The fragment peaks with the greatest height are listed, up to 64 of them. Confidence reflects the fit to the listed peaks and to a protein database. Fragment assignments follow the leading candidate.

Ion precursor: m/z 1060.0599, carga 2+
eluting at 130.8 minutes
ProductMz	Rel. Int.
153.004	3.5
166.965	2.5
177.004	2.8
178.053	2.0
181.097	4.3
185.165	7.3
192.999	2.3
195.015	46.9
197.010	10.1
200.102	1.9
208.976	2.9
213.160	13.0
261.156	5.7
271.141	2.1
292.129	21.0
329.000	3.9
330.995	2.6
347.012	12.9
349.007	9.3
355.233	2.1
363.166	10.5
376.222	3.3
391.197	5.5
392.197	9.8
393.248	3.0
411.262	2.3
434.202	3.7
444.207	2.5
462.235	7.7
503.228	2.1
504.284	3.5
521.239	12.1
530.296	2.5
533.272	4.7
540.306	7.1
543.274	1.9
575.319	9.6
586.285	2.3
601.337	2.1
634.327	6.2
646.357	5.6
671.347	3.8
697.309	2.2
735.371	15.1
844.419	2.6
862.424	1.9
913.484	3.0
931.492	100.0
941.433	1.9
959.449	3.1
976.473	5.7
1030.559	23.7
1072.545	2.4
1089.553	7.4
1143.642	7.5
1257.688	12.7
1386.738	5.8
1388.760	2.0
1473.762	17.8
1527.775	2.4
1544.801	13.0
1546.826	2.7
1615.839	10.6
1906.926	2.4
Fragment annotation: 931.492 y9; 1030.559 y10; 292.129 int YQ; 1473.762 y14; 735.371 y7; 213.160 b2; 1544.801 y15; 1257.688 y12; 521.239 y5; 1615.839 y16; 363.166 int YQA; 392.197 y4; 575.319 b5; 462.235 int VYQA; 1143.642 y11; 1089.553 b10; 185.165 a2; 540.306 int PVTLE; 634.327 y6; 1386.738 y13; 261.156 y3; 976.473 b9; 646.357 b6; 391.197 int VYQ; 671.347 int PVTLEM; 434.202 int YQAA; 504.284 b4; 376.222 b3; 959.449 b9-17; 913.484 y9-18; 844.419 b8-18; 444.207 int SENL; 1527.775 y15-17; 411.262 int PVTL; 271.141 int QAA; 503.228 y5-18; 862.424 b8; 200.102 int QA
Call: IVYQAASENLVPVTLEMGGK - almost certain
Modifications: none
Calculated monoisotopic mass: 2118.1031 Da
Error: +1.0 ppm
Backbone bonds with an ion: 15 of 19
Observed mass: 2118.105 Da
Order not shown by the fragments: I1-V2, P12-V13, G18-K20

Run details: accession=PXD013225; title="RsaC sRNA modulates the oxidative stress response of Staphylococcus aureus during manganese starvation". The analysed material came from Staphylococcus aureus. The enzyme used for digestion was trypsin.